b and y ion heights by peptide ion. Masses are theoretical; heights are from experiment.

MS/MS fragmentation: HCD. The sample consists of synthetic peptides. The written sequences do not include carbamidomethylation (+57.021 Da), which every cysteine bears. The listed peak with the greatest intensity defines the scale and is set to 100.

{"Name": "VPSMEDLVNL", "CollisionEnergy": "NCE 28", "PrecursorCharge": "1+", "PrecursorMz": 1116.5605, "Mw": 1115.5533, "peaks": [[197.128, 4, "b2"], [246.145, 2, "y2"], [284.160, 4, "b3"], [415.201, 4, "b4"], [544.244, 16, "b5"], [659.271, 39, "b6"], [772.355, 100, "b7"], [871.423, 51, "b8"], [985.466, 17, "b9"], [1017.492, 7, "y9"]]}

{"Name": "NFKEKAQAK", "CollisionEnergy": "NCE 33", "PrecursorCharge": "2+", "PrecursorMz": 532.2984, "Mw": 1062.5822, "peaks": [[147.113, 94, "y1"], [218.150, 31, "y2"], [262.119, 21, "b2"], [346.208, 17, "y3"], [401.743, 35, "y7++"], [417.246, 39, "y4"], [475.277, 31, "y8++"], [545.341, 41, "y5"], [674.383, 100, "y6"], [802.478, 67, "y7"]]}

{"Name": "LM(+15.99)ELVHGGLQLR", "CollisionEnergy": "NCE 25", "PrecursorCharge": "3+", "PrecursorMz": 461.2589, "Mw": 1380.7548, "peaks": [[175.119, 2, "y1"], [261.127, 12, "b2"], [288.203, 1, "y2"], [370.194, 7, "b6++"], [390.169, 8, "b3"], [390.727, 27, "y7++"], [398.705, 2, "b7++"], [416.262, 3, "y3"], [440.262, 61, "y8++"], [496.804, 11, "y9++"], [503.253, 4, "b4"], [529.346, 2, "y4"], [561.325, 87, "y10++"], [586.367, 7, "y5"], [602.322, 3, "b5"], [634.843, 100, "y11++"], [643.389, 35, "y6"], [780.448, 13, "y7"], [879.516, 4, "y8"], [992.600, 1, "y9"]]}

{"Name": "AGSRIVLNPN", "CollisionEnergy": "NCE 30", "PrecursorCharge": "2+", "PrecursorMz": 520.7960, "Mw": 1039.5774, "peaks": [[133.061, 3, "y1"], [230.114, 100, "y2"], [344.156, 5, "y3"], [372.199, 2, "b4"], [406.243, 2, "b8++"], [454.769, 2, "b9++"], [485.283, 2, "b5"], [584.352, 9, "b6"], [697.436, 18, "b7"], [811.478, 88, "b8"]]}

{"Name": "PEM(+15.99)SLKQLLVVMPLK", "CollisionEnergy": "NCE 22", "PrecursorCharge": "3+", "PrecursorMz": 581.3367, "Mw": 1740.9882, "peaks": [[147.113, 12, "y1"], [227.103, 15, "b2"], [343.717, 8, "y6++"], [357.250, 23, "y3"], [374.138, 9, "b3"], [400.259, 5, "y7++"], [415.707, 15, "b7++"], [456.801, 5, "y8++"], [461.170, 5, "b4"], [472.250, 55, "b8++"], [488.290, 23, "y4"], [528.792, 77, "b9++"], [574.254, 38, "b5"], [578.326, 62, "b10++"], [584.878, 5, "y10++"], [587.359, 67, "y5"], [627.860, 24, "b11++"], [641.420, 2, "y11++"], [684.936, 5, "y12++"], [686.427, 100, "y6"], [693.380, 11, "b12++"], [702.349, 21, "b6"], [741.907, 3, "b13++"], [758.454, 32, "y13++"], [798.449, 9, "b14++"], [799.511, 50, "y7"], [822.975, 12, "y14++"], [830.408, 6, "b7"], [912.595, 18, "y8"], [943.492, 9, "b8"], [1040.654, 3, "y9"], [1056.576, 5, "b9"]]}

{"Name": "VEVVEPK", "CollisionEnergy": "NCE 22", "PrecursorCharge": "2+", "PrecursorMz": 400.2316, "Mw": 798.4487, "peaks": [[229.118, 63, "b2"], [244.166, 27, "y2"], [286.176, 2, "y5++"], [328.187, 9, "b3"], [373.208, 4, "y3"], [427.255, 2, "b4"], [472.277, 23, "y4"], [571.345, 100, "y5"], [700.388, 40, "y6"]]}

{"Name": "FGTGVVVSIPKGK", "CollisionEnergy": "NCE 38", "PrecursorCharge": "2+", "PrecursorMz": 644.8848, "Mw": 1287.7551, "peaks": [[147.113, 3, "y1"], [204.134, 16, "y2"], [205.097, 12, "b2"], [306.145, 4, "b3"], [332.229, 7, "y3"], [363.166, 6, "b4"], [429.282, 100, "y4"], [462.235, 5, "b5"], [542.366, 6, "y5"], [561.303, 2, "b6"], [629.398, 14, "y6"], [728.466, 15, "y7"], [827.535, 17, "y8"], [926.603, 2, "y9"], [983.625, 3, "y10"]]}